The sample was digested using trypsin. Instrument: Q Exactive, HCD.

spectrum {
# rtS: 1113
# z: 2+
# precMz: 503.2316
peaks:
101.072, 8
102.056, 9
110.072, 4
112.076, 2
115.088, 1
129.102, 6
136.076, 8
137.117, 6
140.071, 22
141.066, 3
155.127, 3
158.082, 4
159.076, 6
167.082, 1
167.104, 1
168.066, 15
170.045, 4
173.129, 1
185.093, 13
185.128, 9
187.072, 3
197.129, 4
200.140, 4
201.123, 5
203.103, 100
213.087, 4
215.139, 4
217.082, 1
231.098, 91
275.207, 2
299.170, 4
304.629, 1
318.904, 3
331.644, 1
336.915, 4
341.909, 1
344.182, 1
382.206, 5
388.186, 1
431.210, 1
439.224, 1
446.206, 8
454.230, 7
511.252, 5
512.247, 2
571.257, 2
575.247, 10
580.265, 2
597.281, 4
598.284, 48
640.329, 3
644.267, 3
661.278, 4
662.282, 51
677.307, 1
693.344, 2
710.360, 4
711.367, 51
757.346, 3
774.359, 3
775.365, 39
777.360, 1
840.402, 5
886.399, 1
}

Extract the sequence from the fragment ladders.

The precursor at m/z 503.2316, charge 2+, has a neutral mass of 1004.449 Da.

The y ladder begins at 19.018 (water plus a proton) and is read from the C-terminus:
y1 185.128: +166.110 = R(+10.01)
y2 299.170: +114.042 = N
y3 446.206: +147.036 = M(+15.99)
y4 575.247: +129.041 = E
y5 662.282: +87.035 = S
y6 775.365: +113.083 = L/I
How far from the last y ion to MH+? 230.09 = a gap that could be E + T, or M + V

Reading from the N-terminal end, the b series starts at a proton (1.007):
b2 231.098: +230.091 = a gap that could be E + T, or M + V
b3 344.182: +113.084 = L/I
b4 431.210: +87.028 = S

The steps fix <gap 230.091>LSEM(+15.99)NR(+10.01), where a mass stands for residues that they leave open. L is written for L/I.

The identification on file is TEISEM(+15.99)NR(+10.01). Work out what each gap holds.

The gap of 230.091 is TE, calculated 230.090.
Peptide mass: 1004.447 Da (calculated).

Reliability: very high, 99%
Peak labels: 102.056 -> E immonium | 173.129 -> IS-CO internal | 185.128 -> y1 | 201.123 -> IS internal | 203.103 -> a2 | 213.087 -> b2-H2O | 217.082 -> SE internal | 231.098 -> b2 | 299.170 -> y2 | 331.644 -> y5++ | 344.182 -> b3 | 382.206 -> y3-CH4SO | 388.186 -> y6++ | 431.210 -> b4 | 446.206 -> y3 | 511.252 -> y4-CH4SO | 575.247 -> y4 | 598.284 -> y5-CH4SO | 644.267 -> y5-H2O | 662.282 -> y5 | 711.367 -> y6-CH4SO | 757.346 -> y6-H2O | 775.365 -> y6 | 886.399 -> y7-H2O